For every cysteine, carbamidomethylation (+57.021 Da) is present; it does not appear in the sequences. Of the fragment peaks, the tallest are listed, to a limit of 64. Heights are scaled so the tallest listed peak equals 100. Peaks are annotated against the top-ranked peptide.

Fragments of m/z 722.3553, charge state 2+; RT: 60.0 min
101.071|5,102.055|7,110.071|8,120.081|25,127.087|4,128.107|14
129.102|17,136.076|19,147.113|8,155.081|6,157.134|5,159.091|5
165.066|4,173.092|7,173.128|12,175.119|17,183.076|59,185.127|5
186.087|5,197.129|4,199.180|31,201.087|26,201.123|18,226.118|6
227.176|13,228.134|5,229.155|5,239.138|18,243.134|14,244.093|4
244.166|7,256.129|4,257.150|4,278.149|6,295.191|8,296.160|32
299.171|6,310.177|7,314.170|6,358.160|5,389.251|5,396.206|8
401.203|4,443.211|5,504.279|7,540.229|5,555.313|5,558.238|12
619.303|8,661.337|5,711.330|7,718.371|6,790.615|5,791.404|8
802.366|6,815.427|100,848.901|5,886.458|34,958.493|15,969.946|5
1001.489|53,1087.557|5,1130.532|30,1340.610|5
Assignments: 175.12 -> y1; 389.25 -> y3; 504.28 -> y4; 619.30 -> y5; 718.37 -> y6; 815.43 -> y7; 886.46 -> y8; 1001.49 -> y9; 1130.53 -> y10; 201.09 -> b2; 314.17 -> b3; 443.21 -> b4; 558.24 -> b5; 183.08 -> b2-H2O; 296.16 -> b3-H2O; 540.23 -> b5-H2O; 173.09 -> a2; 173.13 -> internal SL-CO; 197.13 -> internal PV; 201.12 -> internal SL; 243.13 -> internal LE; 358.16 -> internal LED; 102.06 -> imm E
Peptide call: [+42.0106]-ASLEDAPVDDLTR
Est. probability: 0.99
Modifications: acetylation on the N-terminus | Intensity explained: 58% | Bonds covered: 10 of 12 | Measured neutral mass: 1442.696 Da | Stretches of unproven order: A1-S2, L11-T12

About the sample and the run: The sample is from Homo sapiens. Sample details: strain: A549; material: cells; treatment: TNF-alpha; extract: FLAG-TNF receptor complex pull-down, in-gel digestion; method: SILAC labelling; fraction: 3. For digestion, trypsin was used. Acquired with HCD fragmentation.